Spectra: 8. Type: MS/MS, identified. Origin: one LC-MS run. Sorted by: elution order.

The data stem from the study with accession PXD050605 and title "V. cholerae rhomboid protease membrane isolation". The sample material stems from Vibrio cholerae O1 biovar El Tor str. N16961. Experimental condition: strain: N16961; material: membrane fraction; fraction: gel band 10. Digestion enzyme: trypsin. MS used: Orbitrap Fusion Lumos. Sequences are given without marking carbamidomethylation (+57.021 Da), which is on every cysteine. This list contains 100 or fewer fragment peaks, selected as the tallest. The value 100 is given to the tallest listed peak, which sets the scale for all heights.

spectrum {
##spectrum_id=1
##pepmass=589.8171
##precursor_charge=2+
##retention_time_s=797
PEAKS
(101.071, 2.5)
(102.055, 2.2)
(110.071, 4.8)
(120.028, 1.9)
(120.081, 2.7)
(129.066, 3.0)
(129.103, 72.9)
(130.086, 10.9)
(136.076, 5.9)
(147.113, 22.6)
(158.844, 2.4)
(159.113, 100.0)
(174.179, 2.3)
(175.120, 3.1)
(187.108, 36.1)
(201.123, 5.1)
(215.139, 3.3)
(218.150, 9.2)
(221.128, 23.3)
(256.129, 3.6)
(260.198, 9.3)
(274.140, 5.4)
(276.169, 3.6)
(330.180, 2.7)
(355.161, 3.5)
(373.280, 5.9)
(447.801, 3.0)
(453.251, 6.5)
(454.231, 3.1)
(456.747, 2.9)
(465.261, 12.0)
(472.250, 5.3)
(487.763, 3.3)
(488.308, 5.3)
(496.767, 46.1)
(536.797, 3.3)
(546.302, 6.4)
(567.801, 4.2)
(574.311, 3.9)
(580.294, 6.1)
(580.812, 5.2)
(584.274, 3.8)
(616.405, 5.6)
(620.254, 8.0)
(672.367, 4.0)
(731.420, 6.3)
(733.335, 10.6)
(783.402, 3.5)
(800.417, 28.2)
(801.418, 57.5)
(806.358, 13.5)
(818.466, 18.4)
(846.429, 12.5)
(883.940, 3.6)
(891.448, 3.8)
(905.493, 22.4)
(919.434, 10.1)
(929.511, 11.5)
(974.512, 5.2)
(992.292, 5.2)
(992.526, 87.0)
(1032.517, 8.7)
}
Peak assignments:
* 129.103 = y1-H2O
* 130.086 = y1-NH3
* 147.113 = y1
* 159.113 = a2
* 187.108 = b2
* 256.129 = b3-H2O
* 260.198 = y2
* 274.140 = b3
* 373.280 = y3
* 453.251 = y8++
* 487.763 = y9-H2O++
* 488.308 = y4
* 496.767 = y9++
* 546.302 = y10++
* 580.812 = precursor-H2O++
* 616.405 = y5
* 806.358 = b8
* 818.466 = y7
* 891.448 = a9
* 905.493 = y8
* 919.434 = b9
* 974.512 = y9-H2O
* 992.526 = y9
* 1032.517 = b10
Candidate peptides: {"SVSSSDKDILK": 0.99}
Bonds covered: 9 of 10
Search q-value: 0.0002
Organism: Vibrio cholerae
Stretches of unproven order: S5-D6

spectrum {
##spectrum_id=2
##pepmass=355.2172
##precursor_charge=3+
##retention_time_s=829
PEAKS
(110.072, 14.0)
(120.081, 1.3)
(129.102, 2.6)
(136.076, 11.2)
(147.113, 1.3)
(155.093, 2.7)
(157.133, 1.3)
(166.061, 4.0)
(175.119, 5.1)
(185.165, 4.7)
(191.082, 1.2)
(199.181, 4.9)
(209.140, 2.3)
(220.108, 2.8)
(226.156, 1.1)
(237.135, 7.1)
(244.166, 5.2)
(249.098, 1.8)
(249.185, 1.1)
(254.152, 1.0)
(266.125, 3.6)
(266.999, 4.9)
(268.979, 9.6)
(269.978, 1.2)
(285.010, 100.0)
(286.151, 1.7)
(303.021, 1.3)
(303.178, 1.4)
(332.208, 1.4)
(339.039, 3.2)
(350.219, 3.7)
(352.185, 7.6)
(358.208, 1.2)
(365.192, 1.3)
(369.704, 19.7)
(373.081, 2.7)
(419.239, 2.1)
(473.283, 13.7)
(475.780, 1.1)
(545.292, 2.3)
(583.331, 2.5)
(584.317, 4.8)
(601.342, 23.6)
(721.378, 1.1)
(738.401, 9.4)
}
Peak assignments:
* 110.072 = H immonium
* 175.119 = y1
* 199.181 = a2
* 286.151 = y2-NH3
* 303.178 = y2
* 350.219 = int LVH
* 365.192 = int VHQ
* 369.704 = y6++
* 419.239 = y7++
* 473.283 = y4
* 475.780 = y8++
* 584.317 = y5-NH3
* 601.342 = y5
* 721.378 = y6-NH3
* 738.401 = y6
Candidate peptides: {"ILVHQGLQR": 0.99}
Bonds covered: 7 of 8
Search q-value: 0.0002
Organism: Vibrio cholerae
Stretches of unproven order: G6-L7

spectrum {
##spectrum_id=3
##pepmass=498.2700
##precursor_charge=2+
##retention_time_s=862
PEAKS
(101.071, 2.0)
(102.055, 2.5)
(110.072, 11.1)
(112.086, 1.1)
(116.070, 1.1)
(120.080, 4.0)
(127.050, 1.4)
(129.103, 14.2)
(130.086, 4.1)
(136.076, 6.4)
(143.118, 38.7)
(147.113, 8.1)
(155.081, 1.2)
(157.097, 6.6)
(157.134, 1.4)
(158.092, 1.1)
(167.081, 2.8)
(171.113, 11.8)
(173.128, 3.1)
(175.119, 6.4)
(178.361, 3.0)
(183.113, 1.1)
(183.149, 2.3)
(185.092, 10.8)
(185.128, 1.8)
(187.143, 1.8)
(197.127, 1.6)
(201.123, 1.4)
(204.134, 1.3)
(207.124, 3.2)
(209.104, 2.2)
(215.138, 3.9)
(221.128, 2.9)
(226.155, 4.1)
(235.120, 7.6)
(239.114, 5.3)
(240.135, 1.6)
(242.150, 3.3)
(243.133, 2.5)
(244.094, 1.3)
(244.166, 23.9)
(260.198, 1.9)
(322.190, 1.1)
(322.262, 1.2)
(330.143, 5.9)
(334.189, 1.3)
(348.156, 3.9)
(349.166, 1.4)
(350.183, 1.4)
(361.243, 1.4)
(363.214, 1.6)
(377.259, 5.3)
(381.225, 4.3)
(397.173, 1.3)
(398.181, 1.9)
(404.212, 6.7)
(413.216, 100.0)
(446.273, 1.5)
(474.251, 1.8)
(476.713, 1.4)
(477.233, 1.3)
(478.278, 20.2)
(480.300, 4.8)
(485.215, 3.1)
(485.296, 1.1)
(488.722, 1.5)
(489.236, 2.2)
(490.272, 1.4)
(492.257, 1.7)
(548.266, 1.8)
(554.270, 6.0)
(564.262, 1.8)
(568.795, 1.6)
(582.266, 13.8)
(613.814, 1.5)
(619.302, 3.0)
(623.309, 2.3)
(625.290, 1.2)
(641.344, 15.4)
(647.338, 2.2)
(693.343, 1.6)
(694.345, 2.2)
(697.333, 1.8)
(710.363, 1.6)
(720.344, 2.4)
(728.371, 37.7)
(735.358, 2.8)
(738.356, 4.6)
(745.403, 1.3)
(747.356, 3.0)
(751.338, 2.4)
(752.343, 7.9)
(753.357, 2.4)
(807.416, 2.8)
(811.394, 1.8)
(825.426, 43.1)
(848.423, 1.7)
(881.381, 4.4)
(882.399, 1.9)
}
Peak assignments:
* 110.072 = H immonium
* 129.103 = y1-H2O
* 130.086 = y1-NH3
* 136.076 = Y immonium
* 143.118 = a2
* 147.113 = y1
* 157.097 = int PS-CO
* 167.081 = int PS-H2O
* 171.113 = b2
* 185.092 = int PS
* 207.124 = int PH-CO
* 226.155 = y2-H2O
* 235.120 = int PH
* 244.166 = y2
* 330.143 = int PSY-H2O
* 348.156 = int PSY
* 363.214 = y3-H2O
* 381.225 = y3
* 398.181 = int YPH
* 404.212 = y7-H2O++
* 413.216 = y7++
* 478.278 = y4
* 485.215 = int SYPH
* 582.266 = int PSYPH
* 641.344 = y5
* 710.363 = y6-H2O
* 728.371 = y6
* 807.416 = y7-H2O
* 825.426 = y7
Candidate peptides: {"GLPSYPHPK": 0.99}
Bonds covered: 7 of 8
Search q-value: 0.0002
Organism: Vibrio cholerae
Stretches of unproven order: G1-L2

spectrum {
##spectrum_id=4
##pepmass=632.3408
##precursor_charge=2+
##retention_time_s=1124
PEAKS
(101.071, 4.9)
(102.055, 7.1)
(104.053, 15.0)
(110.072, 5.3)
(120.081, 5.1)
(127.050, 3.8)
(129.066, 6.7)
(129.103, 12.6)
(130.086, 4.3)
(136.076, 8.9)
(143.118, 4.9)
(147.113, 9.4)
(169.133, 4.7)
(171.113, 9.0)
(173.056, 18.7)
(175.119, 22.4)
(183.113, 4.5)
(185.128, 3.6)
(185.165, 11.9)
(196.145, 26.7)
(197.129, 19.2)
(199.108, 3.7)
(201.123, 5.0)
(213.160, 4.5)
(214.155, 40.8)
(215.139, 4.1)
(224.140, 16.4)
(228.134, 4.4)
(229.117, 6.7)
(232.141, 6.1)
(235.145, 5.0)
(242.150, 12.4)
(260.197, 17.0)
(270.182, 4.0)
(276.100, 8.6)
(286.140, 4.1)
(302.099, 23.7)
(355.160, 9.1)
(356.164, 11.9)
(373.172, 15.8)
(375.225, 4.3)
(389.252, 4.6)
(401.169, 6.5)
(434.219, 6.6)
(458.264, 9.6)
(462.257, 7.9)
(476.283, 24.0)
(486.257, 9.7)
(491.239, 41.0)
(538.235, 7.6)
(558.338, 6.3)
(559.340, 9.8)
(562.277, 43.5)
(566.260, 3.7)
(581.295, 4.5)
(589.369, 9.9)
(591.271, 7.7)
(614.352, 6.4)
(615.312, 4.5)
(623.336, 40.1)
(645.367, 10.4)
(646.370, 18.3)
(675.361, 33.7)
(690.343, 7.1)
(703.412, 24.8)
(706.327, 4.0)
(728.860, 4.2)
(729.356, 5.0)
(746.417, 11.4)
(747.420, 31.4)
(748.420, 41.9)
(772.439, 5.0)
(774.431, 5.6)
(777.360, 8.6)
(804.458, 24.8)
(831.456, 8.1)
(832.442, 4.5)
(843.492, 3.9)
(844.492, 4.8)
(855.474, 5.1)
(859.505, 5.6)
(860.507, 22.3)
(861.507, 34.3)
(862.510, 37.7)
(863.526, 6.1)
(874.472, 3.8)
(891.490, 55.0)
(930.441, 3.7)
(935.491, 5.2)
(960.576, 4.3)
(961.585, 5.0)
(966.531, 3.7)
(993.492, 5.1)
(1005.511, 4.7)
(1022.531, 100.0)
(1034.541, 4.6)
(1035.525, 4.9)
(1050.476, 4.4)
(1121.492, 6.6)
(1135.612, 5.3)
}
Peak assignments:
* 101.071 = a1
* 104.053 = M immonium
* 175.119 = y1
* 214.155 = a2
* 224.140 = b2-H2O
* 242.150 = b2
* 356.164 = b3-NH3
* 389.252 = y3
* 476.283 = y4
* 589.369 = y5
* 623.336 = precursor-H2O++
* 703.412 = y6
* 804.458 = y7
* 874.472 = y8-NH3
* 891.490 = y8
* 1005.511 = y9-NH3
* 1022.531 = y9
* 1135.612 = y10
Candidate peptides: {"QIMSTNISTIR": 0.99}
Bonds covered: 9 of 10
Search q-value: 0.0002
Organism: Vibrio cholerae
Stretches of unproven order: T9-I10

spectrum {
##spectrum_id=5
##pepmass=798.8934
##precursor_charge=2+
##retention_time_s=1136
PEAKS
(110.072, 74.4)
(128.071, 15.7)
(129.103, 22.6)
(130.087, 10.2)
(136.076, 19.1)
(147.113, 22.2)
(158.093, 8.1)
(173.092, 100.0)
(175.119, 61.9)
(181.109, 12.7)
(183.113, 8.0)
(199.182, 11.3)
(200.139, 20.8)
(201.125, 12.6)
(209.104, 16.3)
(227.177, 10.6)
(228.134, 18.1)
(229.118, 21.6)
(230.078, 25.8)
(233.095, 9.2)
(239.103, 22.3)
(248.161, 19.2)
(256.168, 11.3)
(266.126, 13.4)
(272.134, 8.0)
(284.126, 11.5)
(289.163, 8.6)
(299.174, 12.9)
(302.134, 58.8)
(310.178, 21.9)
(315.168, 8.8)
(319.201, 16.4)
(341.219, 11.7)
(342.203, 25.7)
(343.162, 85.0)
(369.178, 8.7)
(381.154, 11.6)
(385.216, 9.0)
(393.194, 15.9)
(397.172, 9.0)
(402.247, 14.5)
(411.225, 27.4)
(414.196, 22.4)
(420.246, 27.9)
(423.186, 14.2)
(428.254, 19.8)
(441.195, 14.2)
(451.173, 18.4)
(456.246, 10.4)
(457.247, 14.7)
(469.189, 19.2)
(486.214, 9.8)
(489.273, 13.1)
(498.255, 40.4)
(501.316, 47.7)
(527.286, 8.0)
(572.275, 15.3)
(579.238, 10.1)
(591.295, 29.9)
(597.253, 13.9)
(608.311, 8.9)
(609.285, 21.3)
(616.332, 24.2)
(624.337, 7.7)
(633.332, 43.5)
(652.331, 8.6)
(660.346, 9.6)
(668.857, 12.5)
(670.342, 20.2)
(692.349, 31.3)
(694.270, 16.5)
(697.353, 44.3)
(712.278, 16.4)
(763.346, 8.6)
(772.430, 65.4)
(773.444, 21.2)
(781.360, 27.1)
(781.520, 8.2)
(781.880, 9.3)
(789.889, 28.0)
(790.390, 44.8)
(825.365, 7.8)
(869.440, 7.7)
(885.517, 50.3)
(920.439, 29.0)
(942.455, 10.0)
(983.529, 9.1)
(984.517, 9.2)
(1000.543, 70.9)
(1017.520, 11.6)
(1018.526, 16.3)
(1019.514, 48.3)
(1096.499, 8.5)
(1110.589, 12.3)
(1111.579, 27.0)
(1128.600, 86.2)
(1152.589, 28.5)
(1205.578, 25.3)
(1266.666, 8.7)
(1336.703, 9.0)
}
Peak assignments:
* 110.072 = H immonium
* 158.093 = y1-NH3
* 175.119 = y1
* 233.095 = a2
* 272.134 = y2-NH3
* 289.163 = y2
* 381.154 = int HQD
* 385.216 = y3-NH3
* 402.247 = y3
* 414.196 = int QDIG
* 441.195 = a4
* 451.173 = b4-H2O
* 469.189 = b4
* 501.316 = y4
* 579.238 = b5-H2O
* 597.253 = b5
* 616.332 = y5
* 624.337 = y11-H2O++
* 633.332 = y11++
* 660.346 = y12-NH3++
* 668.857 = y12++
* 694.270 = b6-H2O
* 712.278 = b6
* 772.430 = y7
* 789.889 = precursor-H2O++
* 790.390 = precursor-NH3++
* 825.365 = b7
* 885.517 = y8
* 983.529 = y9-NH3
* 1000.543 = y9
* 1110.589 = y10-H2O
* 1111.579 = y10-NH3
* 1128.600 = y10
* 1336.703 = y12
Candidate peptides: {"EMAHQDIGVDVLNR": 0.99}
Bonds covered: 11 of 13
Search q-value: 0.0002
Organism: Vibrio cholerae
Stretches of unproven order: E1-M2, G8-V9

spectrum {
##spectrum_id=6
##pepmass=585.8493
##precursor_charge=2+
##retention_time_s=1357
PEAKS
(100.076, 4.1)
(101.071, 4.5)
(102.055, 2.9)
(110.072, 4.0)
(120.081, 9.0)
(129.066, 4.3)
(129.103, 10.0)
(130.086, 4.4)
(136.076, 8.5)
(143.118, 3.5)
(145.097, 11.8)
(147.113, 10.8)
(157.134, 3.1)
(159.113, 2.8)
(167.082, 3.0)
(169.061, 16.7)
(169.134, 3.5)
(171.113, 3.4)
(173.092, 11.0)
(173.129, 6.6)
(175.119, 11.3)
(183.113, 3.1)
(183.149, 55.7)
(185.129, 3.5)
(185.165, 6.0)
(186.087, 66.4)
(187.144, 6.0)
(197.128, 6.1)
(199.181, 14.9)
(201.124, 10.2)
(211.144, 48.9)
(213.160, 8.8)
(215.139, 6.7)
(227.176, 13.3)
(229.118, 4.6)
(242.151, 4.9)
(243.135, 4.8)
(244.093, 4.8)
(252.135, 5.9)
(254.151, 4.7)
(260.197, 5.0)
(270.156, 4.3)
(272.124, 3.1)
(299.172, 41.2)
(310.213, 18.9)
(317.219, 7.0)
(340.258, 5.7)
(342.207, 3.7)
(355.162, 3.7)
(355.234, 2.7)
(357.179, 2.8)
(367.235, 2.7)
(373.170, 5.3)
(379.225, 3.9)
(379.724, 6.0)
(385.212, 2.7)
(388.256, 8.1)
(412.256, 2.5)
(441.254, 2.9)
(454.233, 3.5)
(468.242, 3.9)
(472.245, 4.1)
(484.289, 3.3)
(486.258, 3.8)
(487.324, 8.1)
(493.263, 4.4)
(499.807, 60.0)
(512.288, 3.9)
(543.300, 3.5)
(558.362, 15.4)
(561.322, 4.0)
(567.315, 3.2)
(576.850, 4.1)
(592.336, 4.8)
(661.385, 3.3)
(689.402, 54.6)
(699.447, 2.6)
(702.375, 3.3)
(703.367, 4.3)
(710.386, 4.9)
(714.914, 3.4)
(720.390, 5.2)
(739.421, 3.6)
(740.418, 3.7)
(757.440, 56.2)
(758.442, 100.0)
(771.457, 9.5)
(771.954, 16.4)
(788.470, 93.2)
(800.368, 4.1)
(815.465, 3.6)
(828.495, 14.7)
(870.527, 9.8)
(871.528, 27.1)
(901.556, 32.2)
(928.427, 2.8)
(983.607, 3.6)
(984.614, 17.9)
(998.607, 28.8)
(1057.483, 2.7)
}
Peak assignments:
* 129.103 = y1-H2O
* 130.086 = y1-NH3
* 145.097 = a2
* 147.113 = y1
* 173.092 = b2
* 242.151 = a3
* 252.135 = b3-H2O
* 260.197 = y2
* 299.172 = int AVAG
* 310.213 = int PLV
* 317.219 = y3
* 388.256 = y4
* 441.254 = int PLVM
* 487.324 = y5
* 499.807 = y10++
* 512.288 = int PLVMA
* 558.362 = y6
* 576.850 = precursor-H2O++
* 689.402 = y7
* 788.470 = y8
* 901.556 = y9
* 998.607 = y10
Candidate peptides: {"ATPLVMAVAGLK": 0.99}
Bonds covered: 10 of 11
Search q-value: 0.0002
Organism: Vibrio cholerae
Stretches of unproven order: A1-T2

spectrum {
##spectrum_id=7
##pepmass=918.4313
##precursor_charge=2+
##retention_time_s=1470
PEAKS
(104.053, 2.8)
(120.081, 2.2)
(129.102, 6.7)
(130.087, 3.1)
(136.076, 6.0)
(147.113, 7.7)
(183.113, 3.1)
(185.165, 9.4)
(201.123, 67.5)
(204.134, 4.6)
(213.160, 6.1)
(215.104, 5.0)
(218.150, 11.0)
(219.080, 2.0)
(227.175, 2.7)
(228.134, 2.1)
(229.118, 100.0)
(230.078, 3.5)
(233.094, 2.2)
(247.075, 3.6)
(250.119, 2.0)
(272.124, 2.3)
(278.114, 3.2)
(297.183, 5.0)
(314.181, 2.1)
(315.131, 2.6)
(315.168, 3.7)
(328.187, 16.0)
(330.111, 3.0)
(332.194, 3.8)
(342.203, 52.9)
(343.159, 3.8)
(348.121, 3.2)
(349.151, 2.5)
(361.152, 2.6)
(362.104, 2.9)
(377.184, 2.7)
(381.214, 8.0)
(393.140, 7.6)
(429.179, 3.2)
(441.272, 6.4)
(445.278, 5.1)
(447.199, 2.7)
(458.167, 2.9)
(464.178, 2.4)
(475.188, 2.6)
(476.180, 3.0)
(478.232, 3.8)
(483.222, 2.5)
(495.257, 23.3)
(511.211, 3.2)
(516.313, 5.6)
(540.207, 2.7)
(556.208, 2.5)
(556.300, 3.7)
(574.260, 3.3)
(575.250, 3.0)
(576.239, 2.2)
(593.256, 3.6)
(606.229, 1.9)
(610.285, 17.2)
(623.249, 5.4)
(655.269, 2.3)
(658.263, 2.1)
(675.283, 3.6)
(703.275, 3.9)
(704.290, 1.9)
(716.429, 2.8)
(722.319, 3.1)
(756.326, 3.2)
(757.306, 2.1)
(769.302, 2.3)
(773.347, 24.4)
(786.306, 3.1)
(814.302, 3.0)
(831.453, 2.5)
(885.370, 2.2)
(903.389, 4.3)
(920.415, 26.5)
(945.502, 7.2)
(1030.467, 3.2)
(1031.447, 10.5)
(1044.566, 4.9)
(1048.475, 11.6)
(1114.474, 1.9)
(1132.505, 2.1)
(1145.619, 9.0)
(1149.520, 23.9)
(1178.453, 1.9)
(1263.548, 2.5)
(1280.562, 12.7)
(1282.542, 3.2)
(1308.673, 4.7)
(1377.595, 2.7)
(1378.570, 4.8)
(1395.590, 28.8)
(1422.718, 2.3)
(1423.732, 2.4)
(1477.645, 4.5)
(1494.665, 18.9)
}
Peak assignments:
* 104.053 = M immonium
* 120.081 = F immonium
* 129.102 = y1-H2O
* 130.087 = y1-NH3
* 136.076 = Y immonium
* 147.113 = y1
* 185.165 = int IV-CO
* 201.123 = a2
* 213.160 = int IV
* 215.104 = int VD
* 218.150 = y2
* 219.080 = int DM-CO
* 227.175 = int LI
* 229.118 = b2
* 230.078 = int DN
* 233.094 = int MT
* 247.075 = int DM
* 250.119 = int NY-CO
* 278.114 = int NY
* 328.187 = int IVD
* 330.111 = int DMT-H2O
* 342.203 = b3
* 348.121 = int DMT
* 349.151 = int NYA
* 361.152 = int MTQ
* 377.184 = int TQF
* 381.214 = y3
* 393.140 = int YDN
* 441.272 = b4
* 464.178 = int DNYA
* 476.180 = int DMTQ
* 478.232 = y4-NH3
* 495.257 = y4
* 540.207 = int FYDN
* 556.208 = int YDNY
* 556.300 = b5
* 593.256 = y5-NH3
* 610.285 = y5
* 756.326 = y6-NH3
* 773.347 = y6
* 903.389 = y7-NH3
* 920.415 = y7
* 1030.467 = y8-H2O
* 1031.447 = y8-NH3
* 1048.475 = y8
* 1132.505 = y9-NH3
* 1149.520 = y9
* 1263.548 = y10-NH3
* 1280.562 = y10
* 1378.570 = y11-NH3
* 1395.590 = y11
* 1477.645 = y12-NH3
* 1494.665 = y12
Candidate peptides: {"DLIVDMTQFYDNYAK": 0.99}
Bonds covered: 13 of 14
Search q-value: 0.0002
Organism: Vibrio cholerae
Stretches of unproven order: D1-L2
Probable second peptide in the scan: AGVDANYTVNDSLALQGK/2 at m/z 918.46, with y2 204.134, b3 228.134, y3 332.194, b4 343.159, y4 445.278, y5 516.313, y7 716.429, y8 831.453, y9 945.502, y10 1044.566, y11 1145.619, y12 1308.673, y13 1422.718

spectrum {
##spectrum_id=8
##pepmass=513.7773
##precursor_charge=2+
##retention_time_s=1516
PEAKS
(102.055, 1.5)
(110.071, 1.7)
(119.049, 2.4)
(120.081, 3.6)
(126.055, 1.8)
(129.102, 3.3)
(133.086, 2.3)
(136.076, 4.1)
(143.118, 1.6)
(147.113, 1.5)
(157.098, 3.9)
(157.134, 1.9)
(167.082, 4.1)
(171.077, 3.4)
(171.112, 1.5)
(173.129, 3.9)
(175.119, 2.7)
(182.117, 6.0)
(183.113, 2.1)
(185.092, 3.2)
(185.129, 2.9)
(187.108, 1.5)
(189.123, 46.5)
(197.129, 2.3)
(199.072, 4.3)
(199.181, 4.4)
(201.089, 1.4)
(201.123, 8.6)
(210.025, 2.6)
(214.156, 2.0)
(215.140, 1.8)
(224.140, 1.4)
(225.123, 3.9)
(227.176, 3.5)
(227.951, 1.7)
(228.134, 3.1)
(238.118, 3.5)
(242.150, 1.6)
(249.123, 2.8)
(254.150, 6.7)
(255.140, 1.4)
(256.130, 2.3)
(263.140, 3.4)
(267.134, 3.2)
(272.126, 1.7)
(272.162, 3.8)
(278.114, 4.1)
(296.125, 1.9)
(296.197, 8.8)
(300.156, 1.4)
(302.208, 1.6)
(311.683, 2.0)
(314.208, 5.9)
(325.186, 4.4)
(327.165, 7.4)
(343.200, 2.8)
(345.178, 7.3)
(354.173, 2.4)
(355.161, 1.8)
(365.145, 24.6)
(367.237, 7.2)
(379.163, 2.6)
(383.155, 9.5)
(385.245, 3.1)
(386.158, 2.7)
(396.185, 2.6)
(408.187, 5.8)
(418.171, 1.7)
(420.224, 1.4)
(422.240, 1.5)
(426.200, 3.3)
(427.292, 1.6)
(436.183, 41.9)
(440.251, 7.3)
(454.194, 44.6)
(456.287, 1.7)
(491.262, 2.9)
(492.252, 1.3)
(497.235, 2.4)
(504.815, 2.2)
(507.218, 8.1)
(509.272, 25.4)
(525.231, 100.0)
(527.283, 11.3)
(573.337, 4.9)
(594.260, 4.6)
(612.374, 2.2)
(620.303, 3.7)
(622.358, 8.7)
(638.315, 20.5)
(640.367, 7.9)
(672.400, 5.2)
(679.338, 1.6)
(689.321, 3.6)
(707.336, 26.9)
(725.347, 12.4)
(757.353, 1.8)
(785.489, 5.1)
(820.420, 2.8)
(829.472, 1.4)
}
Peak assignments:
* 157.098 = int SP-CO
* 157.134 = int AL-CO
* 167.082 = int SP-H2O
* 171.077 = a2
* 171.112 = y2-H2O
* 173.129 = int LS-CO
* 183.113 = int LS-H2O
* 185.092 = int SP
* 185.129 = int AL
* 189.123 = y2
* 199.072 = b2
* 199.181 = int LL-CO
* 201.123 = int LS
* 227.176 = int LL
* 238.118 = int PSA-H2O
* 254.150 = int ALS-H2O
* 256.130 = int PSA
* 272.126 = int SPS
* 272.162 = int ALS
* 278.114 = b3-H2O
* 296.125 = b3
* 296.197 = int LSL-H2O
* 302.208 = y3
* 314.208 = int LSL
* 327.165 = int PSAA
* 343.200 = int SAAL
* 355.161 = a4
* 365.145 = b4-H2O
* 383.155 = b4
* 385.245 = int ALSL
* 426.200 = a5
* 427.292 = int LSLL
* 436.183 = b5-H2O
* 440.251 = int PSAAL
* 454.194 = b5
* 497.235 = a6
* 507.218 = b6-H2O
* 525.231 = b6
* 527.283 = int PSAALS
* 620.303 = b7-H2O
* 638.315 = b7
* 707.336 = b8-H2O
* 725.347 = b8
* 820.420 = b9-H2O
Candidate peptides: {"(pyro)-QSPSAALSLLG": 0.99}
Bonds covered: 8 of 10
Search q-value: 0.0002
Organism: Vibrio cholerae
Stretches of unproven order: Q1-S2, L10-G11